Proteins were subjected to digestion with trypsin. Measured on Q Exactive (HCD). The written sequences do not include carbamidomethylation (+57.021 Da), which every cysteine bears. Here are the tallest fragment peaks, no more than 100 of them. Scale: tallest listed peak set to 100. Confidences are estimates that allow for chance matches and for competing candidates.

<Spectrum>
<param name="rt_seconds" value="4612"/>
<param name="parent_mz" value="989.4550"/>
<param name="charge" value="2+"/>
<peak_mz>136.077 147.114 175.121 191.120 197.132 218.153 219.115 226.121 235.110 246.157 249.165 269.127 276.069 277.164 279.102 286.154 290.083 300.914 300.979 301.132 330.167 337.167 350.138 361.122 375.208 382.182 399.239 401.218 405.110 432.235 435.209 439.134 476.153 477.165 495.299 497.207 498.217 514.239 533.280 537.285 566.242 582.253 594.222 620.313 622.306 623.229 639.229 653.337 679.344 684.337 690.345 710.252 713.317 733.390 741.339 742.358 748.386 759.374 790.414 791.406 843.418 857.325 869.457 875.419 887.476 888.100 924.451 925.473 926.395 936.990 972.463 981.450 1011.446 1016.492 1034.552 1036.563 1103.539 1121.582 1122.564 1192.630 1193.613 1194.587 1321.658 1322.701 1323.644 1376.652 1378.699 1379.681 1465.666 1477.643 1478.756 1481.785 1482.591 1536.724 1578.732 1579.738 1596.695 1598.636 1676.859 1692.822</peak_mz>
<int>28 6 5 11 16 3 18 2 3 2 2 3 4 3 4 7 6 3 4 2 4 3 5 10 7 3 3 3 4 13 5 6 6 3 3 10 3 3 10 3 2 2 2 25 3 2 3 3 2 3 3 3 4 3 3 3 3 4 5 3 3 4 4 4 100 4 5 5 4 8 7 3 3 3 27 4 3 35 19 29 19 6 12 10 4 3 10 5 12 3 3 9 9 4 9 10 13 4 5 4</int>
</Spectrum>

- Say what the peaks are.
  y1 +K at 147.114, y3 +PM at 375.208, y4 +G at 432.235, y5 +T at 533.280, y6 +S at 620.313, y7 +I at 733.390, y8 +G at 790.414, y9 +P at 887.476, y10 +F at 1034.552, y11 +S at 1121.582, y12 +A at 1192.630, y13 +E at 1321.658, y14²⁺ +C at 741.339, y15 +D at 1596.695, b2 +FA at 219.115, b3 +Y at 382.182, b4 +D at 497.207, b7 +CEA at 857.325, y9-H2O at 869.457, y11-H2O at 1103.539, y15-H2O at 1578.732, b5-H2O at 639.229, a2 at 191.120, int. AY at 235.110, int. DC at 276.069, int. YD at 279.102, int. CE at 290.083, int. AYD at 350.138, int. CEA at 361.122, int. DCE at 405.110, int. YDC at 439.134, immonium Y at 136.077, y15-H2O iso1 at 1579.738

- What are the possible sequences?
  FAYDCEASFPGISTGPMK
Match probability: 0.99

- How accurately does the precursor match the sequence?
  Computed m/z 989.4397, giving +15.5 ppm error.

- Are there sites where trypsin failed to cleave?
  Count: 0.

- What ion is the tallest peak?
  The annotation at m/z 887.476 is y9, which stands for the last 9 residues (PGISTGPMK), charge 1+.

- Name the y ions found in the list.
  y1, y3, y4, y5, y6, y7, y8, y9, y10, y11, y12, y13, y14 and y15.